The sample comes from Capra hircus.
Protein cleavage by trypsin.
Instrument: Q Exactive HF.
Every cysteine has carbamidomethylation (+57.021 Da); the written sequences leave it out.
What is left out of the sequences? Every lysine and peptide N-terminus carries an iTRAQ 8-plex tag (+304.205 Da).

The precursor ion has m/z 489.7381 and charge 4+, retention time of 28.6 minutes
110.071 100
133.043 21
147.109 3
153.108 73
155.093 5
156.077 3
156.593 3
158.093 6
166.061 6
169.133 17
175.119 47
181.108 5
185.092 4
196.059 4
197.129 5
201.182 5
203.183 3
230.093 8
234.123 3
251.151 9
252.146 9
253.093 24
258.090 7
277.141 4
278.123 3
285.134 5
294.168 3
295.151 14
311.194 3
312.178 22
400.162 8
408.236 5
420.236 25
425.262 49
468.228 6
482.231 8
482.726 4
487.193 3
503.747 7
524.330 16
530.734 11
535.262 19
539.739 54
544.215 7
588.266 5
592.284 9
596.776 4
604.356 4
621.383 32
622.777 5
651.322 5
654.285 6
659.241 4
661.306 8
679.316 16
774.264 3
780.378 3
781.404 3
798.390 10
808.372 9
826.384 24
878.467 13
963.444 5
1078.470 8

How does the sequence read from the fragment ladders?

Taking the precursor at m/z 489.7381 with its charge of 4+, we get a neutral mass of 1954.923 Da.

y series, C-terminal residue first, counted from water plus a proton (19.018):
y1 175.119: +156.101 = R
y2 312.178: +137.059 = H
y3 425.262: +113.084 = L/I
y4 524.330: +99.068 = V
y5 621.383: +97.053 = P
y6 781.404: +160.021 = C(+57.02)
y7 878.467: +97.063 = P
From the end of the y ladder to the whole peptide (MH+): 1077.46 = a gap of unknown composition

b ions in order from the N-terminus, measured from a proton (1.007):
b1 420.236: +419.229 = D with the terminal +304.21
b2 535.262: +115.026 = D
b3 592.284: +57.022 = G
b4 679.316: +87.032 = S
b5 826.384: +147.068 = F
b6 963.444: +137.060 = H
b7 1078.470: +115.026 = D

DDGSFHDPCPVIHR matches; calculated mass 1954.926 Da. The masses do not tell L from I, so that choice is not read from the ladders.

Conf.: very high
Fragment annotation: y1 175.119 | y2 312.178 | y2^2 156.593 | y3 425.262 | y4 524.330 | y5 621.383 | y5^2 311.194 | y6 781.404 | y7 878.467 | b1 420.236 | b2 535.262 | b3 592.284 | b4 679.316 | b5 826.384 | b6 963.444 | b6^2 482.231 | b7 1078.470 | b7^2 539.739 | b8^2 588.266 | y1-17 158.093 | y2-18 294.168 | y2-17 295.151 | y3-17 408.236 | y5-17 604.356 | b4-18 661.306 | b5-18 808.372 | b7-18^2 530.734 | a4 651.322 | a5 798.390 | int(PV-28) 169.133 | int(PV) 197.129 | int(PC-28) 230.093 | int(IH) 251.151 | int(HD) 253.093 | int(PC) 258.090 | int(FH) 285.134 | int(FHD) 400.162 | int(SFHD) 487.193 | immonium H 110.071 | immonium C(cam) 133.043